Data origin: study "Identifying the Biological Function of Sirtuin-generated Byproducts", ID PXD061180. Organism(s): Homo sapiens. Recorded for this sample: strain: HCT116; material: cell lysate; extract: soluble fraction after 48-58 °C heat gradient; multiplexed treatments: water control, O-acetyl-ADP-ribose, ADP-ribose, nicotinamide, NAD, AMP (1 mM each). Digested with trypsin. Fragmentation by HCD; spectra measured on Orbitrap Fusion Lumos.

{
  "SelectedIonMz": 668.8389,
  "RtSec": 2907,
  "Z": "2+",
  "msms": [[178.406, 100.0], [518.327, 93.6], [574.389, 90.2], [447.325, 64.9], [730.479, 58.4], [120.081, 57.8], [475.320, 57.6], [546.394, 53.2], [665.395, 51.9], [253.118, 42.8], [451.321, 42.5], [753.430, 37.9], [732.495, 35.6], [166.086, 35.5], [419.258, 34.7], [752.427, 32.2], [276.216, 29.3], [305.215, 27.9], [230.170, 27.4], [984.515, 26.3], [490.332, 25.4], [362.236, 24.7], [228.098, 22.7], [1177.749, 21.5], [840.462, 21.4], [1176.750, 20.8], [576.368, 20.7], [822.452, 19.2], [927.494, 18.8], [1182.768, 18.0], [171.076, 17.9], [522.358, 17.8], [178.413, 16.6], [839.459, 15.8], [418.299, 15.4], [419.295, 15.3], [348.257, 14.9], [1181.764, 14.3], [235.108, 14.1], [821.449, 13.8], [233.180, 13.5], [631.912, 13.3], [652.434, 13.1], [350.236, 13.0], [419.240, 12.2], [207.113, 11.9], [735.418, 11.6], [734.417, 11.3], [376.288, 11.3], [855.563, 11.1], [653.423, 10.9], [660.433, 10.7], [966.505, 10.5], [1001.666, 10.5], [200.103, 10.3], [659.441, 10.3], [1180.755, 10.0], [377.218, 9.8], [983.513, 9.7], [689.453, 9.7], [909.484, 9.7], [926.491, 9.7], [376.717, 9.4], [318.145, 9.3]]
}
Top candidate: [TMTpro]-NVFSSSGTSF
Reliability: 99%
Other contenders: none
Mods: a TMTpro tag on the N-terminus | Chemical formula: C53[13C]7H90N12[15N]2O20 | Calculated mass: 1335.6631 Da | Mass error: +0.1 ppm | Intensity explained: 29% | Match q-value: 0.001 | Neutral mass: 1335.663 Da | Cleavage: one end was not made by the enzyme | Order not shown by the fragments: none
Identified fragments: 120.081 (Imm-F); 166.086 (y1); 235.108 (y2-H2O); 253.118 (y2); 305.215 (whole tag); 419.258 (b1); 490.332 (a2); 518.327 (b2); 665.395 (b3); 734.417 (b4-H2O); 752.427 (b4); 821.449 (b5-H2O); 839.459 (b5); 926.491 (b6); 983.513 (b7)